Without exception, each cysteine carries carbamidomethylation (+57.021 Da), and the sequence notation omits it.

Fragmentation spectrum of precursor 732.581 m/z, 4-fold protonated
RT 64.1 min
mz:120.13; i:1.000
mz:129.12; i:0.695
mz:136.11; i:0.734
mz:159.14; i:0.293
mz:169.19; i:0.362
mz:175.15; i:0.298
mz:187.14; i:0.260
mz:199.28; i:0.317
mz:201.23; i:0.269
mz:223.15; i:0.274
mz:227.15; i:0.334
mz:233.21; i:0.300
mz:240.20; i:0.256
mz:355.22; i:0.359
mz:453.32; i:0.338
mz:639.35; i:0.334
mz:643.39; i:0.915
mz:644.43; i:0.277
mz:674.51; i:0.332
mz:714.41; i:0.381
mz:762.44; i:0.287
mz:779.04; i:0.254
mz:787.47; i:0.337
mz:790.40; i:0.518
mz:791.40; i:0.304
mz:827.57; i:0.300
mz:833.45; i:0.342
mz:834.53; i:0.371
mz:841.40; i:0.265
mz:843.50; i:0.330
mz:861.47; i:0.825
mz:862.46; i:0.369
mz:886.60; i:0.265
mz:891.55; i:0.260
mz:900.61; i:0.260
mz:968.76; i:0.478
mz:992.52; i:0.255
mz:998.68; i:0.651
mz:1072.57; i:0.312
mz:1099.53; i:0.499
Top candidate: RDLEEFAMSYEESLKEESDSVFMR (very strong)
Modified residues: none; Elemental formula: C125H191N31O46S2; Calculated mass: 2926.3001 Da; Share of listed intensity explained: 61%; Bonds covered: 12 of 23; Taxon: Escherichia coli; Precursor neutral mass: 2926.295 Da
Annotated peaks: 175.15 is y1; 453.32 is y3; 227.15 is y3^2; 639.35 is y5; 841.40 is y7; 1099.53 is y9; 714.41 is y12^2; 779.04 is y13^2; 843.50 is y14^2; 968.76 is y16^2; 643.39 is b5; 790.40 is b6; 861.47 is b7; 992.52 is b8; 129.12 is a1; 762.44 is a6 or y19^3; 120.13 is imm(F); 136.11 is imm(Y); 644.43 is b5 M+1; 791.40 is b6 M+1; 862.46 is b7 M+1

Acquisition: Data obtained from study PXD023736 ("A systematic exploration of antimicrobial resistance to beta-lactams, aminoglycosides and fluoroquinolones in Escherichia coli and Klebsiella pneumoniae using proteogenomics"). The material is from Escherichia coli. Sample details: material: cell pellet; medium: Mueller-Hinton II broth; time: overnight culture. Proteins were cut into peptides with trypsin. How were the spectra acquired? On Orbitrap Fusion Lumos, using HCD. Fragment tolerance: 0.5 m/z.